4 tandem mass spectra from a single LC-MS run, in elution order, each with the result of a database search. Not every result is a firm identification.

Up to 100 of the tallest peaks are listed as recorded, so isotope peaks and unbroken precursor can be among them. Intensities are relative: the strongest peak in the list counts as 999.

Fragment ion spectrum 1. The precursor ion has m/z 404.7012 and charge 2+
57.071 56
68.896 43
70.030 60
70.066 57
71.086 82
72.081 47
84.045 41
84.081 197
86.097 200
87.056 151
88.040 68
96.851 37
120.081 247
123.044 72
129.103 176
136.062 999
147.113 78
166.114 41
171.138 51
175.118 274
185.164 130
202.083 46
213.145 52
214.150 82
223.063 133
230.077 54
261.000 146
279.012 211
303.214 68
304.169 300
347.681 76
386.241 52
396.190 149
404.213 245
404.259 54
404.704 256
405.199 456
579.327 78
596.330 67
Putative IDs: no reliable match

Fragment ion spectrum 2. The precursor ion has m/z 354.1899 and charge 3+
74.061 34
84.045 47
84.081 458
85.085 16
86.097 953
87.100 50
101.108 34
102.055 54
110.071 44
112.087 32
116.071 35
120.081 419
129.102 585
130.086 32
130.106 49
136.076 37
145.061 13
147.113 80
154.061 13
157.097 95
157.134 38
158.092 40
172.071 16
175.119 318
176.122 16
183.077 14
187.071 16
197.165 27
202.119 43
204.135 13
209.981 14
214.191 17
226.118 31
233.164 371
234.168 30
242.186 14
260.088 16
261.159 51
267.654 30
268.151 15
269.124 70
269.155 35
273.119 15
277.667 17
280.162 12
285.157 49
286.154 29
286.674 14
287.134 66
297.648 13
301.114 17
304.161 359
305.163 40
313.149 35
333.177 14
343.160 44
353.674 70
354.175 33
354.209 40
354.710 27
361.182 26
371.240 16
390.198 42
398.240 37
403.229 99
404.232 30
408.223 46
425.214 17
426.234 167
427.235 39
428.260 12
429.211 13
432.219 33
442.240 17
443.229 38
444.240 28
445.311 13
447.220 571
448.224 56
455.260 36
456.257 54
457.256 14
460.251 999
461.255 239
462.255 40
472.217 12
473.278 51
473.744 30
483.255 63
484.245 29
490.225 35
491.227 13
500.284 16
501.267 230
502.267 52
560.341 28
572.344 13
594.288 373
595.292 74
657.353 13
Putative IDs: no peptide assigned

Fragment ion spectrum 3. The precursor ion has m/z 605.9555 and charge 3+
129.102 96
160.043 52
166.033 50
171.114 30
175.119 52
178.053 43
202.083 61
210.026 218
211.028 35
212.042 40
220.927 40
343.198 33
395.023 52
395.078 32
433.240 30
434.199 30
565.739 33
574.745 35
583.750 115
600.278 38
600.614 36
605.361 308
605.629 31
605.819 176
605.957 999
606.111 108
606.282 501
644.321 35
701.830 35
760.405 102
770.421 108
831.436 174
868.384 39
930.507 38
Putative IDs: no reliable match

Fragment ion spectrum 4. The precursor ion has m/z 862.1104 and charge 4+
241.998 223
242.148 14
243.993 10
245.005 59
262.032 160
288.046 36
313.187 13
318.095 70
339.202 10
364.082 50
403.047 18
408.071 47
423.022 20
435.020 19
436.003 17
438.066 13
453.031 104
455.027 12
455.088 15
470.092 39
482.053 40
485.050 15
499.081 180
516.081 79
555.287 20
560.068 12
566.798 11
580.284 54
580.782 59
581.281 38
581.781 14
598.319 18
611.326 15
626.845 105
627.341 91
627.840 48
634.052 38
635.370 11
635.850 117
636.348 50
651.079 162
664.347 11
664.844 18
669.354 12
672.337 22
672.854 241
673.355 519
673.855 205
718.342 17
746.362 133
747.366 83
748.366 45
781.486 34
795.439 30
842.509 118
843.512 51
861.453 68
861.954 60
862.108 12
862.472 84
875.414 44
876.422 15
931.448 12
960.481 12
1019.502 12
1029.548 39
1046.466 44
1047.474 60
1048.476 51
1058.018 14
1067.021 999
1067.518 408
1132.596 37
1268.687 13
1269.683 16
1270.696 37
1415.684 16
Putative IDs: no peptide assigned

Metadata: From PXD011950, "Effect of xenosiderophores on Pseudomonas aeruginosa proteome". The sample derives from Pseudomonas aeruginosa PAO1. The sample: strain: PAO1; material: cell lysate; medium: iron-starvation medium. Digestion enzyme: trypsin. Analysis was carried out on Q Exactive.